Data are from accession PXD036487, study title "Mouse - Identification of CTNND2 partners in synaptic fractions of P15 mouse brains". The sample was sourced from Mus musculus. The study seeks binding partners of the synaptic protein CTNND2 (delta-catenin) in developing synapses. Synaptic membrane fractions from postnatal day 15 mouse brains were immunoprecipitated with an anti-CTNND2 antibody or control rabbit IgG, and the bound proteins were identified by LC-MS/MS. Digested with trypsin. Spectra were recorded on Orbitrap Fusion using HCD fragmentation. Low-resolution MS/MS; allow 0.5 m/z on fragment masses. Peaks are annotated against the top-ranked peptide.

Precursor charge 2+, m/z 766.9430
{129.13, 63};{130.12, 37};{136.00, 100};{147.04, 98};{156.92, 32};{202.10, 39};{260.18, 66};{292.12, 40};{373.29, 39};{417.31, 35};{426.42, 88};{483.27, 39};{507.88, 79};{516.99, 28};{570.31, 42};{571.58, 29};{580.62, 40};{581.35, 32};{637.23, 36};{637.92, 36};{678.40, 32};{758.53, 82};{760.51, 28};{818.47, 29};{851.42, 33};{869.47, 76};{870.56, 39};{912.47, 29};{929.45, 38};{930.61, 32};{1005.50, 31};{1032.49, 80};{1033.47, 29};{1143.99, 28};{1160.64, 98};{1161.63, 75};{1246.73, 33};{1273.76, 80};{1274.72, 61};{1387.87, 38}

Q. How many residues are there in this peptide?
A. Number of residues: 13.

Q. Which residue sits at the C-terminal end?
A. That is lysine (K).

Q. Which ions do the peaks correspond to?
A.
  129.13 a1
  136.00 imm Y
  147.04 y1
  260.18 y2
  373.29 y3
  483.27 b4
  516.99 b9^2+ or y9-H2O^2+
  570.31 b5
  851.42 b8-H2O
  869.47 b8
  870.56 b8 M+1
  1032.49 b9
  1033.47 b9 M+1
  1160.64 b10
  1161.63 b10 M+1
  1273.76 b11
  1274.72 b11 M+1

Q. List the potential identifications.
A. RINVSPTTYQLLK (confidence 99%)

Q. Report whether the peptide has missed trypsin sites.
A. The chain stayed uncut after R1, which makes 1.

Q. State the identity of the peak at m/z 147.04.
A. m/z: 147.04 | Ion: y1 | Description: the last residue (K), charge 1+